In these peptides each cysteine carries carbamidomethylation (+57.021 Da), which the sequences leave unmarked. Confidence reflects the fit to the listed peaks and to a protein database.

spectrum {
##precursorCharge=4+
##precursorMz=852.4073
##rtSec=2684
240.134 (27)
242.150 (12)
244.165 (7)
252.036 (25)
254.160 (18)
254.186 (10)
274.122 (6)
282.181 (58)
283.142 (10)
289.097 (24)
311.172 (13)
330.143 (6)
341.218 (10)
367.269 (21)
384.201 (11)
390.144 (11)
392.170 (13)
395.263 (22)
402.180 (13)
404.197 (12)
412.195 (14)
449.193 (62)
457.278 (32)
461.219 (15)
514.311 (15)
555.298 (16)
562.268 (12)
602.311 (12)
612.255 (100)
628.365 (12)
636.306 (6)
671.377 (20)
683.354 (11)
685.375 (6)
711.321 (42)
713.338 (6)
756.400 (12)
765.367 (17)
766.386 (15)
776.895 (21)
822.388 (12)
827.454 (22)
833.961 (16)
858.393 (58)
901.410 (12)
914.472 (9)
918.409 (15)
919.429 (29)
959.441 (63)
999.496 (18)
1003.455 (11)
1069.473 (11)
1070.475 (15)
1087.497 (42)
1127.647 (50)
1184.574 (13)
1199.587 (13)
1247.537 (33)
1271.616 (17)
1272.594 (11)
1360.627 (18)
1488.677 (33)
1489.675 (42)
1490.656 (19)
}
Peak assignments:
m/z 827.454: y8
m/z 776.895: y16^2
m/z 999.496: y10
m/z 1271.616: y13
m/z 514.311: y4
m/z 1184.574: y12
m/z 756.400: y7
m/z 1003.455: b17-17^2
m/z 636.306: y13^2
m/z 685.375: y6
Proposed sequence: LNVFKNDQDTWDYTNPALSGQGDAAGNPNKR
Confidence in the match: probable, 90%
Error: +0.8 ppm
Intensity explained: 11%
Backbone bonds with an ion: 8 of 30
Residues whose order the peaks leave open: L1-N15, P16-L18, G20-Q21, G22-D23, G26-N27, P28-R31

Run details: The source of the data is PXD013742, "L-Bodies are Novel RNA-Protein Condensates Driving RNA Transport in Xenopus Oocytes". The sample was taken from Xenopus laevis. Experimental condition: material: oocyte lysate, cross-linked, size-exclusion void-volume fractions; time: stage II oocyte. Digestion protease: trypsin. These spectra were measured on Q Exactive.